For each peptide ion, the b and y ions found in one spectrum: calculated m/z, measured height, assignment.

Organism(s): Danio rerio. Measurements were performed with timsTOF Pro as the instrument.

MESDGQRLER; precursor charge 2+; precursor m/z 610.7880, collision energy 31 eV
(261.0904 60) b2
(304.1616 98) y2
(348.1224 58) b3
(417.2456 70) y3
(463.1493 100) b4
(573.3467 22) y4
(701.4053 20) y5
(758.4268 60) y6
(804.3305 80) b7
(873.4537 72) y7
(917.4146 76) b8
(960.4857 46) y8
(1046.4572 18) b9
(1089.5283 58) y9

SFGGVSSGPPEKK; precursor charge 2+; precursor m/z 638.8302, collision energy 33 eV
(235.1077 48) b2
(275.2078 52) y2
(292.1292 86) b3
(349.1506 45) b4
(404.2504 44) y3
(448.2191 67) b5
(501.3031 39) y4
(535.2511 34) b6
(598.3559 38) y5
(655.3774 100) y6
(679.3046 45) b8
(742.4094 50) y7
(829.4414 93) y8
(928.5098 10) y9
(985.5313 57) y10
(1042.5527 68) y11

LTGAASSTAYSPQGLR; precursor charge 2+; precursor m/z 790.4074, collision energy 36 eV
(272.1605 30) b3
(343.1976 96) b4
(345.2245 39) y3
(414.2347 54) b5
(473.2831 27) y4
(501.2668 5) b6
(570.3358 52) y5
(588.2988 24) b7
(657.3679 100) y6
(689.3464 5) b8
(760.3835 15) b9
(820.4312 25) y7
(891.4683 10) y8
(923.4469 13) b10
(992.5160 21) y9
(1010.4789 7) b11
(1079.5480 24) y10
(1166.5801 12) y11
(1237.6172 14) y12
(1308.6543 18) y13
(1365.6757 6) y14

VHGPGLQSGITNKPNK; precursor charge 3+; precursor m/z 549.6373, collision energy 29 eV
(237.1346 34) b2
(261.1557 8) y2
(294.1561 27) b3
(345.1901 8) b7^2
(351.2007 21) y6^2
(358.2085 74) y3
(391.2088 18) b4
(407.7427 44) y7^2
(417.2169 42) b9^2
(436.2534 21) y8^2
(448.2303 67) b5
(479.7694 49) y9^2
(486.3035 40) y4
(524.2827 24) b11^2
(543.7988 79) y10^2
(561.3143 100) b6
(600.3408 40) y11^2
(600.3464 58) y5
(628.8515 55) y12^2
(677.3779 87) y13^2
(689.3729 32) b7
(701.3940 51) y6
(705.8886 59) y14^2
(774.4181 42) y15^2
(776.4050 32) b8
(814.4781 25) y7
(833.4265 46) b9
(871.4996 39) y8
(946.5105 26) b10
(958.5316 36) y9
(1086.5902 12) y10

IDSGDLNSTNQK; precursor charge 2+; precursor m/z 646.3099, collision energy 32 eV
(229.1183 43) b2
(373.1718 60) b4
(389.2143 87) y3
(488.1987 64) b5
(490.2620 60) y4
(577.2940 87) y5
(691.3369 26) y6
(804.4210 100) y7
(919.4479 43) y8
(976.4694 19) y9
(1063.5015 19) y10
(1178.5284 21) y11

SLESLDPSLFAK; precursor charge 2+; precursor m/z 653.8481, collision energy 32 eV
(201.1234 81) b2
(330.1660 100) b3
(365.2183 81) y3
(417.1980 92) b4
(478.3024 39) y4
(530.2820 59) b5
(565.3344 54) y5
(645.3090 100) b6
(662.3872 37) y6
(742.3618 56) b7
(777.4141 85) y7
(890.4982 36) y8
(977.5302 44) y9
(1106.5729 49) y10

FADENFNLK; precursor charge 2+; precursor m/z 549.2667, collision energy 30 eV
(219.1128 44) b2
(260.1969 33) y2
(334.1397 36) b3
(374.2398 100) y3
(463.1823 72) b4
(521.3082 41) y4
(577.2253 48) b5
(635.3511 75) y5
(724.2937 27) b6
(764.3937 47) y6
(879.4207 26) y7
(950.4578 78) y8

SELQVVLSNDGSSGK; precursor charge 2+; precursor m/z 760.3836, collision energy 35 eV
(217.0819 67) b2
(291.1663 62) y3
(330.1660 48) b3
(378.1983 62) y4
(435.2198 79) y5
(458.2245 82) b4
(550.2467 62) y6
(557.2930 80) b5
(656.3614 51) b6
(664.2897 72) y7
(751.3217 98) y8
(769.4454 61) b7
(864.4058 100) y9
(963.4742 44) y10
(970.5204 18) b9
(1062.5426 52) y11
(1190.6012 43) y12

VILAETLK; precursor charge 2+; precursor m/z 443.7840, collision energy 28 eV
(213.1598 11) b2
(260.1969 17) y2
(361.2445 41) y3
(490.2871 32) y4
(561.3243 43) y5
(627.3712 8) b6
(674.4083 100) y6
(787.4924 23) y7

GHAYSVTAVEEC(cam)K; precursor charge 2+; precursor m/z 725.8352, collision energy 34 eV
(195.0876 49) b2
(266.1248 84) b3
(307.1435 61) y2
(429.1881 100) b4
(436.1860 43) y3
(516.2202 61) b5
(565.2286 77) y4
(615.2885 62) b6
(664.2971 61) y5
(716.3362 54) b7
(735.3342 51) y6
(787.3734 67) b8
(836.3818 54) y7
(886.4418 56) b9
(935.4503 54) y8
(1015.4843 42) b10
(1022.4823 64) y9
(1144.5270 40) b11
(1185.5457 53) y10
(1256.5828 11) y11

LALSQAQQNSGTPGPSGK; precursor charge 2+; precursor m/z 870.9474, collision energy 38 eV
(388.2191 45) y4
(445.2405 44) y5
(513.3031 33) b5
(542.2933 100) y6
(584.3402 11) b6
(643.3409 41) y7
(700.3624 23) y8
(712.3988 45) b7
(787.3945 10) y9
(840.4574 24) b8
(901.4374 27) y10
(1029.4960 10) y11
(1041.5323 10) b10
(1098.5538 24) b11
(1157.5546 29) y12
(1199.6014 10) b12

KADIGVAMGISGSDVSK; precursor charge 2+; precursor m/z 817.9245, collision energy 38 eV
(234.1448 77) y2
(315.1663 100) b3
(333.2133 63) y3
(428.2504 38) b4
(448.2402 70) y4
(485.2718 7) b5
(535.2722 23) y5
(584.3402 37) b6
(655.3774 58) b7
(679.3257 56) y7
(786.4178 60) b8
(792.4098 21) y8
(843.4393 15) b9
(849.4312 7) y9
(956.5234 20) b10
(980.4717 28) y10
(1051.5088 38) y11
(1207.5988 27) y13
(1302.6359 18) b14
(1320.6827 35) y14

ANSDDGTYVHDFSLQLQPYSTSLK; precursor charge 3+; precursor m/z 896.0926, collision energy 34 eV
(273.1194 25) b3
(398.2160 46) y7^2
(448.2766 18) y4
(518.7873 23) y9^2
(582.8166 36) y10^2
(639.3586 14) y11^2
(661.7678 36) b12^2
(698.3719 12) y6
(705.2839 21) b13^2
(761.8259 34) b14^2
(795.4247 20) y7
(825.8552 100) b15^2
(882.3972 44) b16^2
(882.4518 13) y15^2
(923.4833 5) y8
(931.9860 24) y16^2
(946.4265 44) b17^2
(994.9529 5) b18^2
(1013.5176 23) y17^2
(1036.5674 5) y9
(1076.4845 19) b19^2
(1092.5522 12) y19^2
(1150.0657 5) y20^2
(1207.5792 19) y21^2
(1322.5284 8) b12

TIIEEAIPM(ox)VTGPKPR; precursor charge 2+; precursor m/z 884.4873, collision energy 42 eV
(215.1390 11) b2
(272.1717 12) y2
(328.2231 28) b3
(400.2667 5) y3
(457.2657 23) b4
(497.3195 9) y4
(554.3409 18) y5
(586.3083 24) b5
(655.3886 20) y6
(657.3454 100) b6
(754.4570 5) y7
(770.4294 7) b7
(867.4822 5) b8
(901.4924 6) y8
(998.5452 75) y9
(1014.5176 1) b9
(1111.6293 6) y10
(1182.6664 6) y11
(1311.7090 6) y12
(1440.7516 1) y13